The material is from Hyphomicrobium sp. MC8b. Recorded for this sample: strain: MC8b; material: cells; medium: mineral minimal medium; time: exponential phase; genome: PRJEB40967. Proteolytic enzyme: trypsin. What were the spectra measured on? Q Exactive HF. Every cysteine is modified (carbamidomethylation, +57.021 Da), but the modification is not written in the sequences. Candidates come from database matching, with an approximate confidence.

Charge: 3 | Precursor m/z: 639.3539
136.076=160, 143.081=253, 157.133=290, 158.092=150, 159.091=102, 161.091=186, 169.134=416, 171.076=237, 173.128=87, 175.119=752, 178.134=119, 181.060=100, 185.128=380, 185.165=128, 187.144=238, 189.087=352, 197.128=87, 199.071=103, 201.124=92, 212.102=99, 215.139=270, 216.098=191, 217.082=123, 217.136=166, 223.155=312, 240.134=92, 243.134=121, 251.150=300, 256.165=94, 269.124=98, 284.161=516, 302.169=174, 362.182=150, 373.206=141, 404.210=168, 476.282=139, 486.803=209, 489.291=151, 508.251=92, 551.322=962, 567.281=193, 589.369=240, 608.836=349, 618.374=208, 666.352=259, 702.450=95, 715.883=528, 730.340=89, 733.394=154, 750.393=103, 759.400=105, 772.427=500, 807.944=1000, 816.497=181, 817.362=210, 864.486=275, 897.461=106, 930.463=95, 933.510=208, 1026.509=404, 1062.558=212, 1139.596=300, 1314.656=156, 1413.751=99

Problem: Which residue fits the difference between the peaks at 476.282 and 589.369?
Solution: The gap is 113.087, which matches leucine or isoleucine (L/I), residue mass 113.084.

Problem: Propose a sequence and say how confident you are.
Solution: STIALVDDERNILTSLR (0.99)

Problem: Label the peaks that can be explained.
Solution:
mz,ion
175.12,y1+ +R
476.28,y4+ +TSL
589.37,y5+ +L
702.45,y6+ +I
816.50,y7+ +N
486.80,y8++ +R
551.32,y9++ +E
608.84,y10++ +D
666.35,y11++ +D
715.88,y12++ +V
772.43,y13++ +L
807.94,y14++ +A
864.49,y15++ +I
189.09,b2+ +ST
302.17,b3+ +I
373.21,b4+ +A
158.09,y1-NH3+
1314.66,y11-NH3+
171.08,b2-H2O+
284.16,b3-H2O+
161.09,a2+
157.13,internal-IA-CO
173.13,internal-SL-CO
185.13,internal-IA
187.14,internal-TI-CO
197.13,internal-TI-H2O
201.12,internal-SL
215.14,internal-TI

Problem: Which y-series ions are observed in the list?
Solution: y1, y4, y5, y6, y7, y8, y9, y10, y11, y12, y13, y14 and y15.